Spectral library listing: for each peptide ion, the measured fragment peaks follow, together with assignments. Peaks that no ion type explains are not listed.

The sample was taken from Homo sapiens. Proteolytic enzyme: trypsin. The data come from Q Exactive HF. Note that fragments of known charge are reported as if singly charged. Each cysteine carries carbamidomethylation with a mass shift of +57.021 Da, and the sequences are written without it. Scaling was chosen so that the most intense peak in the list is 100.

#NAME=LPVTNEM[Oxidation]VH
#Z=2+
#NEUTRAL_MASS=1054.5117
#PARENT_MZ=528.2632
m/z  Rel. Int.  Annotation
110.07  12  immonium H
156.08  42  y1
169.13  59  int(PV-CO)
173.13  2  int(VT-CO)
183.15  29  a2
197.13  29  int(PV)
201.12  3  int(VT)
211.14  36  b2
216.10  1  int(TN)
244.09  2  int(NE)
255.14  8  y2
277.08  2  int(EM[Oxidation])
280.17  2  int(PVT-H2O)
298.18  7  int(PVT)
310.21  5  b3
338.18  3  y3-CH4SO
345.14  2  int(TNE)
391.13  2  int(NEM[Oxidation])
402.18  7  y3
411.26  2  b4
412.22  2  int(PVTN)
490.20  2  int(NEM[Oxidation]V)
492.18  5  int(TNEM[Oxidation])
513.21  2  y4-H2O
531.22  4  y4
541.26  3  int(PVTNE)
581.27  4  y5-CH4SO
645.27  16  y5
682.32  30  y6-CH4SO
688.29  3  int(PVTNEM[Oxidation])
728.30  4  y6-H2O
746.31  76  y6
781.38  21  y7-CH4SO
801.38  2  b7
827.37  3  y7-H2O
845.38  37  y7
878.44  36  y8-CH4SO
924.42  17  y8-H2O
942.43  100  y8
1055.52  12  p
END
Reliability: confident, 99%

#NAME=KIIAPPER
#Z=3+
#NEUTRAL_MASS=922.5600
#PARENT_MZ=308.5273
m/z  Rel. Int.  Annotation
101.11  1  a1
112.09  1  immonium R-NH3
158.09  2  y1-NH3
175.12  38  y1
199.11  2  int(PE-CO)
201.11  2  y3^2
214.19  3  a2
224.18  3  b2-H2O
225.16  2  b2-NH3
227.10  4  int(PE)
242.19  1  b2
249.64  15  y4^2
286.15  4  y2-H2O
304.16  11  y2
337.26  4  b3-H2O
338.24  3  b3-NH3
355.27  11  b3
383.20  4  y3-H2O
384.19  7  y3-NH3
398.31  15  a4
401.21  100  y3
408.30  3  b4-H2O
409.28  4  b4-NH3
426.31  45  b4
498.27  17  y4
END
Reliability: confident, 99%

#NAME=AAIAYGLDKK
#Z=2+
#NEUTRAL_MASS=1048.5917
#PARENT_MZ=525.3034
m/z  Rel. Int.  Annotation
115.09  20  a2
129.10  21  y1-H2O
130.09  9  y1-NH3
136.08  77  immonium Y
143.08  17  b2
147.11  14  y1
157.13  15  int(AI-CO)
185.13  14  int(AI)
207.11  4  int(AY-CO)
235.11  4  int(AY)
244.13  8  int(DK)
256.17  39  b3
257.20  4  y2-H2O
275.21  27  y2
292.13  4  int(AYG)
299.21  4  a4
327.20  13  b4
390.23  7  y3
405.21  3  int(IAYG)
449.20  7  int(YGLD)
503.32  2  y4
560.34  32  y5
705.39  3  y6-H2O
723.40  63  y6
776.43  3  y7-H2O
794.44  100  y7
907.52  45  y8
978.56  11  y9
1049.60  15  p
END
Reliability: confident, 99%